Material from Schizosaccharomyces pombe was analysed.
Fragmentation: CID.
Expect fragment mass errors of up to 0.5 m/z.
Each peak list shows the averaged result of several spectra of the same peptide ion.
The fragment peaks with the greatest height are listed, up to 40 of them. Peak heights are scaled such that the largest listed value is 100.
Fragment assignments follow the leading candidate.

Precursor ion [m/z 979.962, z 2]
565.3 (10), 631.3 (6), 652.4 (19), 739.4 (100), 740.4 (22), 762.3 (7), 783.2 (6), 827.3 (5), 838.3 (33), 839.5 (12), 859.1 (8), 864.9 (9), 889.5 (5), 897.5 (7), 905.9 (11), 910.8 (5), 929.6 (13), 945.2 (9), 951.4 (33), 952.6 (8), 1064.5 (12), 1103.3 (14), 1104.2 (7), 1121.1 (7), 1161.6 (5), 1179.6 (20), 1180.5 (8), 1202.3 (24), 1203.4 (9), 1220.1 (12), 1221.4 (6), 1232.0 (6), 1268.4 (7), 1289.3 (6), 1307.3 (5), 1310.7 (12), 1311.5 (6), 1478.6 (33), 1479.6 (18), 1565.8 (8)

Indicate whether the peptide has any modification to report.
No reportable modification.

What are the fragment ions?
565.3 (y4) | 652.4 (y5) | 739.4 (y6) | 838.3 (y7) | 951.4 (y8) | 1064.5 (y9) | 1179.6 (y10) | 1310.7 (y11) | 1478.6 (y13) | 1565.8 (y14) | 864.9 (y15(2+)) | 1161.6 (y10-18) | 631.3 (b6-18) | 762.3 (b7-18) | 740.4 (y6 13C) | 952.6 (y8 13C) | 1180.5 (y10 13C) | 1311.5 (y11 13C) | 1479.6 (y13 13C)

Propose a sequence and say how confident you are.
1. ETYSPAMDILVSSNFER, 0.99

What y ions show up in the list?
y4, y5, y6, y7, y8, y9, y10, y11, y13, y14 and y15.

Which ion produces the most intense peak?
The ion observed at m/z 739.4 is y6. It represents the last 6 residues (SSNFER), charge 1+.

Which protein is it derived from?
Threonine synthase (thrc, Q42598), residues 328 to 344.

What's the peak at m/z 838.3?
m/z 838.3 is due to y7, that is, the last 7 residues (VSSNFER), charge 1+.